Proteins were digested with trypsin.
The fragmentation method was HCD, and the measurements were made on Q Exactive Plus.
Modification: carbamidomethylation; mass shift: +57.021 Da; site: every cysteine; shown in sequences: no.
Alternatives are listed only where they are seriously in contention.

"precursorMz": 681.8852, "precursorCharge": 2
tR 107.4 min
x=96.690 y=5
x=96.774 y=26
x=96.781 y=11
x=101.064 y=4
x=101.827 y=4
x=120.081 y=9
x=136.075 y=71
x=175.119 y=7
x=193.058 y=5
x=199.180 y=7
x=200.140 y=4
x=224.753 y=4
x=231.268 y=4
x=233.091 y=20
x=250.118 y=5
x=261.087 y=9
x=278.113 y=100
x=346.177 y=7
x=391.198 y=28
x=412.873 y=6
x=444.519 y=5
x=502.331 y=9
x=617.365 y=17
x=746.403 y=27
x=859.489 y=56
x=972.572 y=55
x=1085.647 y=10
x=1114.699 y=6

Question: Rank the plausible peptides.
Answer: YNILLEDLLTR
P(correct): 0.99
Other candidates: none found

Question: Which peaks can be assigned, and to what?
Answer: 278.113: b2; 136.075: imm(Y); 859.489: y7; 972.572: y8; 391.198: b3; 746.403: b6; 617.365: b5; 1085.647: y9; 261.087: b2-NH3; 502.331: y4; 175.119: y1; 250.118: a2

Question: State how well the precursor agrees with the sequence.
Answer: The m/z calculates to 681.8850, so the error is +0.3 ppm.